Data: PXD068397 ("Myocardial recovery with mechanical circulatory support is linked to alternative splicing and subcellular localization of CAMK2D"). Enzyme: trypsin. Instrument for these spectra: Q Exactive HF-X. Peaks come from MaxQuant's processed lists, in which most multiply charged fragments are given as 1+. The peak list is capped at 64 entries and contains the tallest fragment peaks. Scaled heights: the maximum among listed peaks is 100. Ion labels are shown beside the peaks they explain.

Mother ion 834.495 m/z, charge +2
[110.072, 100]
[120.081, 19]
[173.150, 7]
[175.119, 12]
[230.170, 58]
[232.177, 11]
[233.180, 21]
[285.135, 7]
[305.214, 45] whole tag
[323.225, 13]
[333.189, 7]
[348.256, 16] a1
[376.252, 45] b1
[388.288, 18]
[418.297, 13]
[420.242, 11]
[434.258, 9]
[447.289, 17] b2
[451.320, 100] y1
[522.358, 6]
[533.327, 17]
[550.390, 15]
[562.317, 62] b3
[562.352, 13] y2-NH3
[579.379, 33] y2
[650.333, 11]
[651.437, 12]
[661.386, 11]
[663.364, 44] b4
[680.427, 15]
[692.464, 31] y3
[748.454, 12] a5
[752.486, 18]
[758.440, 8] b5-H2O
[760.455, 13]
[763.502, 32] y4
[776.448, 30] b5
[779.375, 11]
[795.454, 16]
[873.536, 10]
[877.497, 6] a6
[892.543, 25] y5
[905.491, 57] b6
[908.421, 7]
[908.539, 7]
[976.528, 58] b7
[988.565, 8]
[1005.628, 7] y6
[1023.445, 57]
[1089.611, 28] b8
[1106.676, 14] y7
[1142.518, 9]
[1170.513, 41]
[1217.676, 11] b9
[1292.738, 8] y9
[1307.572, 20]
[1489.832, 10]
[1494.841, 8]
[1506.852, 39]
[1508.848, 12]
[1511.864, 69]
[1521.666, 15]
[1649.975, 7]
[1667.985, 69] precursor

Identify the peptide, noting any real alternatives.
(tmtpro)-AADTIEALQK(tmtpro) (99%)

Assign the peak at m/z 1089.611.
That peak, m/z 1089.611, is b8: the first 8 residues (AADTIEAL), charge 1+.

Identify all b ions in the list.
b1, b2, b3, b4, b5, b6, b7, b8 and b9.